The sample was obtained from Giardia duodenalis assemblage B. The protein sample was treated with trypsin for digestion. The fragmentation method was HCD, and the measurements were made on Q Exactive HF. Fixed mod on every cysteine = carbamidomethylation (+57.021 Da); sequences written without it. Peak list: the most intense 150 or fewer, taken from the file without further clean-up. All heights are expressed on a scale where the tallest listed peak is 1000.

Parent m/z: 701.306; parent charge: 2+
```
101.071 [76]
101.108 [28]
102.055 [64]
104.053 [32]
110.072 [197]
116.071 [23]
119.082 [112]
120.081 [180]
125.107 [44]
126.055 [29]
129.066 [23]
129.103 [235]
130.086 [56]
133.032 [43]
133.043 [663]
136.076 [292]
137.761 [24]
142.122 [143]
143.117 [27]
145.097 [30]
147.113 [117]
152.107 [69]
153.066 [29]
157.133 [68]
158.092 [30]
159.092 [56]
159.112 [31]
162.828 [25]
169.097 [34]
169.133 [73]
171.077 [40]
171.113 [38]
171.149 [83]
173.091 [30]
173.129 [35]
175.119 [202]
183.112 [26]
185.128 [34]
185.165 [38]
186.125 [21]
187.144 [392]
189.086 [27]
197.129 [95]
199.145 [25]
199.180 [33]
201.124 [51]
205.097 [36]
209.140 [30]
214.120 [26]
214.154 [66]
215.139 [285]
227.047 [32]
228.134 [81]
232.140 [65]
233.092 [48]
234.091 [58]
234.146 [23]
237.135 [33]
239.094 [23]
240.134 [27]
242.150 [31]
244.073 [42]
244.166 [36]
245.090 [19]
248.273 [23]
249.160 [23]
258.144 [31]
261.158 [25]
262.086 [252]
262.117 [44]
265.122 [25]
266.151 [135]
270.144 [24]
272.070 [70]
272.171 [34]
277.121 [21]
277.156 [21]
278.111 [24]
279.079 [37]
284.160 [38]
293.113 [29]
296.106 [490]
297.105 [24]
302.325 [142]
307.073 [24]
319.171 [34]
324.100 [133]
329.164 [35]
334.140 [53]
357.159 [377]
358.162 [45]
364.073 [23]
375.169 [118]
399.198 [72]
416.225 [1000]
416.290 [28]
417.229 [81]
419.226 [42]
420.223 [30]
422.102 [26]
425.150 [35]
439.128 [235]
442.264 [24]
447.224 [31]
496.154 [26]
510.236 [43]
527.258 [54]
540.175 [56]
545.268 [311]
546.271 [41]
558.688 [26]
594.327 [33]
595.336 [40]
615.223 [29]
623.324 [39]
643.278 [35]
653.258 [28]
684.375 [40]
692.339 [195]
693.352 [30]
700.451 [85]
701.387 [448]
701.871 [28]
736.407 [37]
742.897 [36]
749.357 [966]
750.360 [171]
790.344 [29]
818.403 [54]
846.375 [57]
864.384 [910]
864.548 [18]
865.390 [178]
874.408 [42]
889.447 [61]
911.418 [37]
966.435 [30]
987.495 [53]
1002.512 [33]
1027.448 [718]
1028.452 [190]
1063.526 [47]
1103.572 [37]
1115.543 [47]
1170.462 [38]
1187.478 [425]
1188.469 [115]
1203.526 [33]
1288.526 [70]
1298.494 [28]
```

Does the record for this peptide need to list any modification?
Modifications to report: none.

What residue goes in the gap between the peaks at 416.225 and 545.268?
They sit 129.043 apart, and that matches glutamate (E) (residue mass 129.043).

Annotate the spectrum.
102.055 [immonium E]; 120.081 [immonium F]; 133.043 [immonium C(cam)]; 136.076 [immonium Y]; 158.092 [y1-17]; 175.119 [y1]; 187.144 [a2]; 197.129 [b2-18]; 205.097 [int. GF]; 215.139 [b2]; 232.140 [y2]; 234.091 [int. TC-28]; 244.073 [int. TC-18]; 262.086 [int. TC]; 296.106 [int. CY-28]; 319.171 [y3]; 324.100 [int. CY]; 334.140 [int. GFE]; 357.159 [b3-18]; 358.162 [b3-18+i]; 375.169 [b3]; 399.198 [y4-17]; 416.225 [y4]; 417.229 [y4+i]; 425.150 [int. TCY]; 439.128 [int. CYD]; 527.258 [y5-18]; 540.175 [int. TCYD]; 545.268 [y5]; 546.271 [y5+i]; 653.258 [b5]; 692.339 [y6]; 749.357 [y7]; 750.360 [y7+i]; 846.375 [y8-18]; 864.384 [y8]; 865.390 [y8+i]; 1027.448 [y9]; 1028.452 [y9+i]; 1187.478 [y10]; 1288.526 [y11]

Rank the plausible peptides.
LTCYDGFEPSGR (almost certain)

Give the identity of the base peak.
m/z 416.225 corresponds to y4, i.e. the last 4 residues (PSGR), charge 1+.

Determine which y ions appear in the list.
y1, y2, y3, y4, y5, y6, y7, y8, y9, y10 and y11.